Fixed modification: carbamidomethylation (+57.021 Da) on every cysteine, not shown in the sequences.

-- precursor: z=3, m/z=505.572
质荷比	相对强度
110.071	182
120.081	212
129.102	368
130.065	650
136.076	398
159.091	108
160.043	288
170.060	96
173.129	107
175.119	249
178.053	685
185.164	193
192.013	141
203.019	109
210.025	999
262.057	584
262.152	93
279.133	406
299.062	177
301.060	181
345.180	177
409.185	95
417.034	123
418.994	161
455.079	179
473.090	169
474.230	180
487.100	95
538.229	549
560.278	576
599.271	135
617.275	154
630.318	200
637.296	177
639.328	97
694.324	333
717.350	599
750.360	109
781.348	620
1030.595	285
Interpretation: LGMMTTVSGVEM(ox)SR (0.99)
PTMs: oxidation on M12 | Cleavages seen: 7 of 13 | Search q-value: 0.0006 | Measured neutral mass: 1513.694 Da
Ions assigned: 175.12 = y1 +R; 262.15 = y2 +S; 409.19 = y3 +M(ox); 538.23 = y4 +E; 637.30 = y5 +V; 694.32 = y6 +G; 781.35 = y7 +S; 474.23 = y4-CH4SO; 630.32 = y6-CH4SO; 717.35 = y7-CH4SO; 617.28 = b6-H2O

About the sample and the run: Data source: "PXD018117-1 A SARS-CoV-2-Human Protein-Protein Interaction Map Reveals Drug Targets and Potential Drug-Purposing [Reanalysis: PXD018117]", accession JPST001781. Tagged SARS-CoV-2 proteins expressed in human cells, affinity purified with interacting host proteins, digested and analysed by LC-MS/MS on a Q Exactive Plus; results processed with MaxQuant. Digestion: trypsin. Measurements were performed with Q Exactive Plus as the instrument.